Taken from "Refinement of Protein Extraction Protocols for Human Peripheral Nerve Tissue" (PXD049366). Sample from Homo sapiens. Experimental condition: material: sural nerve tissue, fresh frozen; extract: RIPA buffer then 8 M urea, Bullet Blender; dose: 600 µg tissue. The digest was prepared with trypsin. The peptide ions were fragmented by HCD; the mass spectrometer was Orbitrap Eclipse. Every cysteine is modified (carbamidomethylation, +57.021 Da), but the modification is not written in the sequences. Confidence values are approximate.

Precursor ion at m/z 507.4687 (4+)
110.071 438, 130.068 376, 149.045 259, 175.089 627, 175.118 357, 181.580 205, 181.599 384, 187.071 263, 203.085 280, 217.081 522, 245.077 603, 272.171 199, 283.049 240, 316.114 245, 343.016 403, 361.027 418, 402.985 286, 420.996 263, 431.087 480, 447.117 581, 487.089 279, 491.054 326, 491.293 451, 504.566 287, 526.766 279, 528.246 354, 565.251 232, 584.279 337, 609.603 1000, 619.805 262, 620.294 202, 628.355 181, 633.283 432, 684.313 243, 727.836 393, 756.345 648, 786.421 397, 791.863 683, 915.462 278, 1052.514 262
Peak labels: 175.118 = y1 +R, 491.293 = y4 +STK, 628.355 = y5 +H, 786.421 = y7 +GT, 915.462 = y8 +E, 1052.514 = y9 +H, 526.766 = y9 2+, 584.279 = y10 2+ +D, 619.805 = y11 2+ +A, 684.313 = y12 2+ +E, 727.836 = y13 2+ +S, 756.345 = y14 2+ +G, 504.566 = y14 3+, 791.863 = y15 2+ +A, 528.246 = y15 3+, 316.114 = EAD internal, 110.071 = imm(H)
Plausible peptides:
  M(ox)AD(-h2o)EAGSEADHEGTHSTKR (likely, 65%)
  M(ox)ADE(-h2o)AGSEADHEGTHSTKR (long shot, 20%)
Too few site-determining ions to place the modification firmly.
Protein match: Fibrinogen alpha chain (FGA, P02671); Organism: Homo sapiens; Observed mass: 2025.846 Da